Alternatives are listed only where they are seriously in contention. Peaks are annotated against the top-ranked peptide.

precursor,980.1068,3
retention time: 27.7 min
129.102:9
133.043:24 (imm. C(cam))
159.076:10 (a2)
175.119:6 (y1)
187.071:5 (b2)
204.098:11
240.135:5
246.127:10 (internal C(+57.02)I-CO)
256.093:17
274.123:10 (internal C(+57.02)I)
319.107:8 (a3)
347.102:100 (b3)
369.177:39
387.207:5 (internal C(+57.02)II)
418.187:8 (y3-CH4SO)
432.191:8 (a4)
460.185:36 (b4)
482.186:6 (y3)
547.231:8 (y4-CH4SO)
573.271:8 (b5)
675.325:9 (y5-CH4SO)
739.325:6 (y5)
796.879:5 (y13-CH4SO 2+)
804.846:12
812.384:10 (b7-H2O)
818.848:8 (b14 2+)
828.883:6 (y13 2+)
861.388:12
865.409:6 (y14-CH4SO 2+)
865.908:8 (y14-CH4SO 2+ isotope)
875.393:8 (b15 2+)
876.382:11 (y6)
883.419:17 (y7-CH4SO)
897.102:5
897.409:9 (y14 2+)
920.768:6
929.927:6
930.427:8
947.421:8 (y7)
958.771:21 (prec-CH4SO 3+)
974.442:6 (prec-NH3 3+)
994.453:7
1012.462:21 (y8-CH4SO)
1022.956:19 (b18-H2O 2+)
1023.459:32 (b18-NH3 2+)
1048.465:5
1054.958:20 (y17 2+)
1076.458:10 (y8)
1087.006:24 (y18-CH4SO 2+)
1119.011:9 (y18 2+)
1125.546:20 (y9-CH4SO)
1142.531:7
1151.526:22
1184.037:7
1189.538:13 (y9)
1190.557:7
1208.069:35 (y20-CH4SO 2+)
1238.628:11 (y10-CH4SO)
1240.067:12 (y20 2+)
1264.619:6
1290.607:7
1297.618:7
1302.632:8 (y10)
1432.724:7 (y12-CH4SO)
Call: DAC(+57.02)IIEKGEEHC(+57.02)GHLIEAHKEC(+57.02)M(+15.99)R
ID confidence: secure
Modifications: carbamidomethylation on C3, carbamidomethylation on C12, carbamidomethylation on C22 and oxidation on M23 | Chemical formula: C119H192N38O41S4 | Bonds covered: 16 of 23 | Source protein: Cytochrome c oxidase copper chaperone (COX17, Q14061) | Position in protein: 34-57 | Stretches of unproven order: D1-A2, G8-E10, C12-H14, K20-E21, C22-M23

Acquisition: The sample was sourced from Homo sapiens. Sample conditions: clinical group: histologically normal; time: fetal; material: ovary; extract: basic reversed-phase peptide fractionation; method: basic reversed-phase fractionation, LTQ Orbitrap Elite; fraction: 13. Protease used: trypsin. Ions fragmented via HCD.